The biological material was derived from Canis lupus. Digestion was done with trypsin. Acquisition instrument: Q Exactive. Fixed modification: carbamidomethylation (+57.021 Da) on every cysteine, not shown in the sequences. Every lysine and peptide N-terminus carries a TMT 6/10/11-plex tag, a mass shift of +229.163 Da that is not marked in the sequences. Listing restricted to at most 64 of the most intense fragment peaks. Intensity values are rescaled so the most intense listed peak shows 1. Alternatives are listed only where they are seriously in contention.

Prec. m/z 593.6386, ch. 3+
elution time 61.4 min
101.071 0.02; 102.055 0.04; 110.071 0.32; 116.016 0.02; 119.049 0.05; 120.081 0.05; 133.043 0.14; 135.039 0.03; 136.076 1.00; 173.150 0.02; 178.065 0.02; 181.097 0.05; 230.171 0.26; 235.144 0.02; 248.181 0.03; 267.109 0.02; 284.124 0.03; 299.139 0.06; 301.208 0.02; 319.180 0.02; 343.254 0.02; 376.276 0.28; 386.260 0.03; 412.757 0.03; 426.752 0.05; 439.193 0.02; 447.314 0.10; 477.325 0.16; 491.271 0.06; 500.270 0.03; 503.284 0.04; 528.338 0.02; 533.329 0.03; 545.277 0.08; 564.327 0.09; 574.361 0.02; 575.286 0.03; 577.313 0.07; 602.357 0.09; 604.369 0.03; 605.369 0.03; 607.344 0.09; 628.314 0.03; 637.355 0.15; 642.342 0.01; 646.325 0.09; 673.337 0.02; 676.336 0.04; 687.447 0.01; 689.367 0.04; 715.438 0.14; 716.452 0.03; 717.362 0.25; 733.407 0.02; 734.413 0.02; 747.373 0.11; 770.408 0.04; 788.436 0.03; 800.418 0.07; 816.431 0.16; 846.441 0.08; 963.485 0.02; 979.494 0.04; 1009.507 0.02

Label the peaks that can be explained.
376.276 y1+ +K | 447.314 y2+ +A | 607.344 y3+ +C | 770.408 y4+ +Y | 575.286 b3+ +TED | 676.336 b4+ +T | 747.373 b5+ +A | 846.441 b6+ +V | 1009.507 b7+ +Y | 102.055 imm(E) | 133.043 imm(C(cam)) | 136.076 imm(Y) | 230.171 whole tag

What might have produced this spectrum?
#1 TEDTAVYYCAK 99%